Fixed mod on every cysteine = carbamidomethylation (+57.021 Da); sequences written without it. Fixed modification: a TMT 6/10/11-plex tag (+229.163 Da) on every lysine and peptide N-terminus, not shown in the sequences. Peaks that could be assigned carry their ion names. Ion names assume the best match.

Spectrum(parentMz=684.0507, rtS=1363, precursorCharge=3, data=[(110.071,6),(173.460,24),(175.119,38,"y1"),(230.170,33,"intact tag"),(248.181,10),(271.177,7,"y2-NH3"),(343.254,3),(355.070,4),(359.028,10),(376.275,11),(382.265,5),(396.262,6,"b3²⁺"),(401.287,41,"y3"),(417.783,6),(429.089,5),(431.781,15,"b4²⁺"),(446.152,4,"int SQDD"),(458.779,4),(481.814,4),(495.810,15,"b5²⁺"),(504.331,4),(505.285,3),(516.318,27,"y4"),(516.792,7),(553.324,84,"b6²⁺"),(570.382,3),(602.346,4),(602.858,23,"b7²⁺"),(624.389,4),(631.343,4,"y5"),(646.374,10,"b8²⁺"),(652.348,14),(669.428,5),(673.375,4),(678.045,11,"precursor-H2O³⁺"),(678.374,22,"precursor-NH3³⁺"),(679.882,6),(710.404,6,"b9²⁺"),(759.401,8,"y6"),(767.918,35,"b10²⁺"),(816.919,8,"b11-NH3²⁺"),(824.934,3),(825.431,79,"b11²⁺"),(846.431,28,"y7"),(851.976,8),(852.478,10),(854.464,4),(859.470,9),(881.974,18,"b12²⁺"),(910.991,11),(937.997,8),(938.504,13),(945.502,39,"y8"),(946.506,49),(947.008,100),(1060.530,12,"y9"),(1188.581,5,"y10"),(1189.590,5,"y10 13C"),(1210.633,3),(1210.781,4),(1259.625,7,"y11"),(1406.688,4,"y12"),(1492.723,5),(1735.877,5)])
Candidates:
1. GKFAQDVSQDDLIR (almost certain, 99%)
PTMs: only the fixed ones; Precursor error: +2.1 ppm; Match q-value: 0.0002; Measured neutral mass: 2049.130 Da; Order not fixed by the main ion series: G1-K2

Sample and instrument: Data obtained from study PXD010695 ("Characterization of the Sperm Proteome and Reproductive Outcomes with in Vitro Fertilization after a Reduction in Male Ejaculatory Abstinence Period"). The sample under study is from Homo sapiens. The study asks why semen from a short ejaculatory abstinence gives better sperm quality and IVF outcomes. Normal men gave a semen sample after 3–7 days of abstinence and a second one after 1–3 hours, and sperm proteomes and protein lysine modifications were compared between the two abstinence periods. Experimental condition: material: sperm from semen; clinical group: normal. The sample was digested using trypsin. Spectra from Orbitrap Fusion, fragmentation method HCD.